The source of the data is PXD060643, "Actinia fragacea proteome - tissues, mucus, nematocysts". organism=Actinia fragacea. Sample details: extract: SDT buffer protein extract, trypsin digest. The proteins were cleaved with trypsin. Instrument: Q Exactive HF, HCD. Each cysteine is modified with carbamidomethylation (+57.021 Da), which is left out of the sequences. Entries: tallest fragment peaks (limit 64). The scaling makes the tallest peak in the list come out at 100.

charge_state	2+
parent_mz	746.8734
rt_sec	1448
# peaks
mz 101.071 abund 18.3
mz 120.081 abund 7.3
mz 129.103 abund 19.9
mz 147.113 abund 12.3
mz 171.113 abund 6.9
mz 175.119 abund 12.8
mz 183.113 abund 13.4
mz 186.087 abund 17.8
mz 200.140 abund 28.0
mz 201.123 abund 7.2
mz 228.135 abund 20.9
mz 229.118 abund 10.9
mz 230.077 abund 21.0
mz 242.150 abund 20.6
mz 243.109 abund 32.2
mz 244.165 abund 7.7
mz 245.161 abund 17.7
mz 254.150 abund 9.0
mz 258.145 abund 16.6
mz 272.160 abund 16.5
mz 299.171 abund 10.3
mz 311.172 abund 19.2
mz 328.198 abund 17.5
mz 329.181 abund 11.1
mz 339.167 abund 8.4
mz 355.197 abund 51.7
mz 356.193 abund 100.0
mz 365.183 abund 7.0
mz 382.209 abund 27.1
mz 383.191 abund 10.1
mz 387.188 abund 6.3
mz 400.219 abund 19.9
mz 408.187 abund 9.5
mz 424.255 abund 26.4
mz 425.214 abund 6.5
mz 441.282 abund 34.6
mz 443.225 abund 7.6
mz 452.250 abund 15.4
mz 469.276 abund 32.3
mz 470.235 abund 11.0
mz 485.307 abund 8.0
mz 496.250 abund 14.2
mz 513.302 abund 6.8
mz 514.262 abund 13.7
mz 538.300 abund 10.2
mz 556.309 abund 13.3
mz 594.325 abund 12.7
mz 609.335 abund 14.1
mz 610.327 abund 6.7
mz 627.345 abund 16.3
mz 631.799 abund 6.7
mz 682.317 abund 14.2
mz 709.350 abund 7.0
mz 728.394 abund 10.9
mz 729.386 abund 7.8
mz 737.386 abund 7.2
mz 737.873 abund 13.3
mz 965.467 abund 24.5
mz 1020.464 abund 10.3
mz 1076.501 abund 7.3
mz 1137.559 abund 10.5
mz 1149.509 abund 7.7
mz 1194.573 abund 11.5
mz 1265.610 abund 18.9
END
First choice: QVATQGAQDGSGFVK, probability 0.99
Error: +0.3 ppm | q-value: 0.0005 | Protein: Uncharacterized protein LOC116296722 (LOC116296722, A0A6P8HZ03) | Position in protein: 2463-2477 | Order not shown by the fragments: Q1-V2, G6-Q8, G10-V14
Ion assignments: {"a2": 200.140, "b4-H2O": 382.209, "y10": 965.467, "b2": 228.135, "b4": 400.219, "y1-H2O": 129.103, "y13": 1265.610, "a1": 101.071, "VAT internal": 272.160, "parent-H2O++": 737.873, "y6": 594.325, "y1": 147.113, "y12": 1194.573, "b3": 299.171, "b4-NH3": 383.191, "VAT-H2O internal": 254.150, "imm(F)": 120.081, "y11-NH3": 1076.501, "y7": 709.350}